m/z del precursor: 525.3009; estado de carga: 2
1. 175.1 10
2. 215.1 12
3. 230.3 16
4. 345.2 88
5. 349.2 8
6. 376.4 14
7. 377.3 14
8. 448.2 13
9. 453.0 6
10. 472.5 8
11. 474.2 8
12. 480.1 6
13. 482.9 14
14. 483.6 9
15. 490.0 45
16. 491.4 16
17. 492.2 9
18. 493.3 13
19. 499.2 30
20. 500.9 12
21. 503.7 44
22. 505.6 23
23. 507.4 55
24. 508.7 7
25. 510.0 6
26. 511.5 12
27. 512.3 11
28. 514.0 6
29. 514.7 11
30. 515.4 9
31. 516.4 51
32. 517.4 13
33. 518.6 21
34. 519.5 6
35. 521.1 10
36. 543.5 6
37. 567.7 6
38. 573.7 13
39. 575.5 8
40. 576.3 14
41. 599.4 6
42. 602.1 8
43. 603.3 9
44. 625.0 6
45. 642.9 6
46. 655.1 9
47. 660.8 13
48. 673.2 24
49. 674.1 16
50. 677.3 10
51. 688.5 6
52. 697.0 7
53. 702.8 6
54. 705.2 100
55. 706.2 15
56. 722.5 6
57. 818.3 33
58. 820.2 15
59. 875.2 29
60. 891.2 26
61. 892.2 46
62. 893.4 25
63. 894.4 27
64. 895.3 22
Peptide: [TMT6plex]-FAQELGR
Confidence: almost certain
Monoisotopic mass: 1048.5868 Da
Precursor error: +0.4 ppm
Matched intensity: 36%
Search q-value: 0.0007
Protein: Striated muscle-specific serine/threonine-protein kinase (Speg, Q62407)
Explained peaks: y1 = 175.1 | y3 = 345.2 | y4 = 474.2 | y5 = 602.1 | y6 = 673.2 | b2 = 448.2 | b3 = 576.3 | b4 = 705.2 | b5 = 818.3 | b6 = 875.2 | y2-17 = 215.1 | a1 = 349.2 | p-18^2+ = 516.4 | b4 isotope = 706.2

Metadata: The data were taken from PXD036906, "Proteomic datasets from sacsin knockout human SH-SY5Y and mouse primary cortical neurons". The sample is from Mus musculus. The study asks how loss of sacsin, the protein mutated in the inherited cerebellar ataxia ARSACS, causes cellular deficits. Sacsin knockout and wild type human SH-SY5Y cells and mouse primary cortical neurons were profiled by proteome, phosphoproteome, kinome and surfaceome analyses. The single run here is a TMT-multiplexed primary neuron proteome search result that combines both genotypes. For digestion, trypsin was used. Fragmentation mode: CID. MS2 resolution: low (0.5 m/z tolerance).